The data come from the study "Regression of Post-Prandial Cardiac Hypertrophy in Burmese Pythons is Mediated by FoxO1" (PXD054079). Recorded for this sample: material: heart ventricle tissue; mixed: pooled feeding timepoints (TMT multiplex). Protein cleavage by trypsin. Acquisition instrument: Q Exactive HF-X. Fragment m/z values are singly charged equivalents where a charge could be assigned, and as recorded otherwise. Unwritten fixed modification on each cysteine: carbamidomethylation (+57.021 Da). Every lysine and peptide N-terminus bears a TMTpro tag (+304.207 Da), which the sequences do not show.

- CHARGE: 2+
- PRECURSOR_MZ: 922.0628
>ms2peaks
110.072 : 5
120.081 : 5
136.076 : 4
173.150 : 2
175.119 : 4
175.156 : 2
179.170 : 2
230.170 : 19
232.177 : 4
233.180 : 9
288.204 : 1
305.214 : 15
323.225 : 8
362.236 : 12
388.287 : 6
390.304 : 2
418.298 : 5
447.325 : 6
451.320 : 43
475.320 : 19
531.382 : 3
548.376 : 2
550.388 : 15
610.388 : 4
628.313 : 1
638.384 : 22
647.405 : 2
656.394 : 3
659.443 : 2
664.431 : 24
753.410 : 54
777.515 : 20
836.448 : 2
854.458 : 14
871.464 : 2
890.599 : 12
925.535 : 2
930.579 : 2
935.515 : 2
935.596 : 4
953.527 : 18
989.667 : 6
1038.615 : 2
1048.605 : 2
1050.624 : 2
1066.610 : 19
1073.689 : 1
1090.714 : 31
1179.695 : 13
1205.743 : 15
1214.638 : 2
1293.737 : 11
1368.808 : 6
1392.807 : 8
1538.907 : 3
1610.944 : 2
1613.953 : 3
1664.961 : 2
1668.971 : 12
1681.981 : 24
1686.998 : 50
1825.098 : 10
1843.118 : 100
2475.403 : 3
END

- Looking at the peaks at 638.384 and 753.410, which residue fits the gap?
  It works out to 115.026, which fits asparagine (N) with deamidation (residue mass 115.027).

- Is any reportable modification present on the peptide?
  Yes. Mods: deamidation on N4.

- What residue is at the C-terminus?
  K, lysine.

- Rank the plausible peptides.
  GLYN(+0.98)TVILNVK (confidence 0.99)

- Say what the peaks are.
  * 136.08 = imm Y
* 305.21 = cleaved tag
* 362.24 = b1
* 447.33 = a2
* 451.32 = y1
* 475.32 = b2
* 550.39 = y2
* 610.39 = a3
* 638.38 = b3
* 647.41 = y3-NH3
* 664.43 = y3
* 753.41 = b4
* 777.52 = y4
* 836.45 = b5-H2O
* 854.46 = b5
* 890.60 = y5
* 925.54 = a6
* 935.52 = b6-H2O
* 953.53 = b6
* 989.67 = y6
* 1038.62 = a7
* 1048.61 = b7-H2O
* 1066.61 = b7
* 1073.69 = y7-NH3
* 1090.71 = y7
* 1179.70 = b8
* 1205.74 = y8
* 1293.74 = b9
* 1368.81 = y9
* 1392.81 = b10
* 1843.12 = parent

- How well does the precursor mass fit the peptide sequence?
  m/z calculated: 922.0629. Resulting error: -0.1 ppm.

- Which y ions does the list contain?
  y1, y2, y3, y4, y5, y6, y7, y8 and y9.

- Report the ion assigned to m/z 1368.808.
  That's y9 at m/z 1368.808, in other words the last 9 residues (YNTVILNVK), charge 1+.

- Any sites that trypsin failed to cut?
  No missed sites.